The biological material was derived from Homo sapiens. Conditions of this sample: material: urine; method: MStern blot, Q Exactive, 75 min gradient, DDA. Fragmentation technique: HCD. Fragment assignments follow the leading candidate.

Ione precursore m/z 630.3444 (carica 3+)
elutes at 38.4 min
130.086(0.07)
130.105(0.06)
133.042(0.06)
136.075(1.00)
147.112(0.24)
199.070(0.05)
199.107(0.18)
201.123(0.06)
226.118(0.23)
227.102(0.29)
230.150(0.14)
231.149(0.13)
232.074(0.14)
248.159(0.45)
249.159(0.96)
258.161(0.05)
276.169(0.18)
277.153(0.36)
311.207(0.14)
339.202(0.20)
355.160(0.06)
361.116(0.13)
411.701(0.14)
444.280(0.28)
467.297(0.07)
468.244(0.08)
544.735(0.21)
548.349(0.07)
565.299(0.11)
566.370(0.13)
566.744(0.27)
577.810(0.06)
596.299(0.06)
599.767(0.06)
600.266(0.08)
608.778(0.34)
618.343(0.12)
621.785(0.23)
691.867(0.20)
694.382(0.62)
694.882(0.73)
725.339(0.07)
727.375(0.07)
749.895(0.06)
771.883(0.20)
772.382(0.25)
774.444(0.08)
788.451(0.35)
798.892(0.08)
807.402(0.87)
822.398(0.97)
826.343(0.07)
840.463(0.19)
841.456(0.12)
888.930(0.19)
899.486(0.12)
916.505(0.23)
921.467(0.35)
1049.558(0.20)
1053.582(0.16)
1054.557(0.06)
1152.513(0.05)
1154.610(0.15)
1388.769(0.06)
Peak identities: {"130.086": "y1-NH3", "136.075": "immonium Y", "147.112": "y1", "226.118": "int(PGA)", "230.150": "y2-H2O", "248.159": "y2", "258.161": "b2-H2O", "276.169": "b2", "339.202": "int(PGAI)", "355.160": "int(PEQ)", "411.701": "y7++", "467.297": "int(PGAIK)", "468.244": "y4", "565.299": "int(PEPGAI)", "596.299": "y5", "694.382": "y13++", "694.882": "y13++ M+1", "725.339": "y6", "727.375": "b7", "749.895": "y14-H2O++", "822.398": "y7", "840.463": "b8", "921.467": "y8", "1049.558": "y9"}
Proposed peptide: KFPEPGAIKVPEQGYTK (0.99)
Modified residues: none | Molecular formula: C88H137N21O25 | Theoretical neutral mass: 1888.0094 Da | Protein: Small proline-rich protein 3 (SPRR3, Q9UBC9) | Location: 124-140 | Organism: Homo sapiens | Order taken from the database: K1-F2, P3-E4, P5-A7, G14-Y15